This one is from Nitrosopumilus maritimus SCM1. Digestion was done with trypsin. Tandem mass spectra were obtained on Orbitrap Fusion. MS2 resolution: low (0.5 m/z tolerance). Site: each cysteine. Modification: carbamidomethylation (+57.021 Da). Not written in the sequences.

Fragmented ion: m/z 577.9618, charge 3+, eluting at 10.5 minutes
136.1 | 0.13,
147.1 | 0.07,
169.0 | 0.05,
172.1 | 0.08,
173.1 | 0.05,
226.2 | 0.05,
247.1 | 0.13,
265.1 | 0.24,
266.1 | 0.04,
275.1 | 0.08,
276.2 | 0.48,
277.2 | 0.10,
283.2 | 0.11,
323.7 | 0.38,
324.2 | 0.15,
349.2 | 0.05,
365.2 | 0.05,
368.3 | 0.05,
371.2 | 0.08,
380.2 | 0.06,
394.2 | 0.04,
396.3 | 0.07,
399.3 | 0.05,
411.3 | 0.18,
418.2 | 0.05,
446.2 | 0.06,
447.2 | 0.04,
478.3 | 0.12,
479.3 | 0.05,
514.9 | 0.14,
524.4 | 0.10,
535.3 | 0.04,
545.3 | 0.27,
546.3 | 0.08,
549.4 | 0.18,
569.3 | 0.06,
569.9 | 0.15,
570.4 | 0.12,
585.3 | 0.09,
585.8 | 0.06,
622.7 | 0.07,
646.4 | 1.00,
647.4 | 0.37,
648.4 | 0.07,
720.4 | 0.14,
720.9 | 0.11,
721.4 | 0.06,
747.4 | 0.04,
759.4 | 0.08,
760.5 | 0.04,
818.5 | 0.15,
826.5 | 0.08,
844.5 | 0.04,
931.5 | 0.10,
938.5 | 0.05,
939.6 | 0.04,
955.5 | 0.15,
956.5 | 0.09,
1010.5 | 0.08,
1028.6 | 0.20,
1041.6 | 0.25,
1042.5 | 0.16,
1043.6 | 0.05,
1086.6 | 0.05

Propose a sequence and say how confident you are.
EYGNVKPGQLPASDTR
Reliability: high

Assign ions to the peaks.
| m/z | ion |
|---|---|
| 136.1 | imm. Y |
| 265.1 | a2 |
| 276.2 | y2 |
| 323.7 | y6^2+ |
| 380.2 | y7^2+ |
| 446.2 | b4-H2O |
| 478.3 | y4 |
| 479.3 | y4 M+1 |
| 545.3 | b5-H2O |
| 549.4 | y5 |
| 585.3 | y11^2+ |
| 646.4 | y6 |
| 647.4 | y6 M+1 |
| 759.4 | y7 |
| 955.5 | b9-H2O |
| 956.5 | b9-H2O M+1 |
| 1041.6 | y10 |
| 1042.5 | y10 M+1 |
| 1086.6 | b10 |

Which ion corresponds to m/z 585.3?
It is y11^2+ at m/z 585.3: the last 11 residues (KPGQLPASDTR), charge 2+.

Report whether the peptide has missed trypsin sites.
Zero.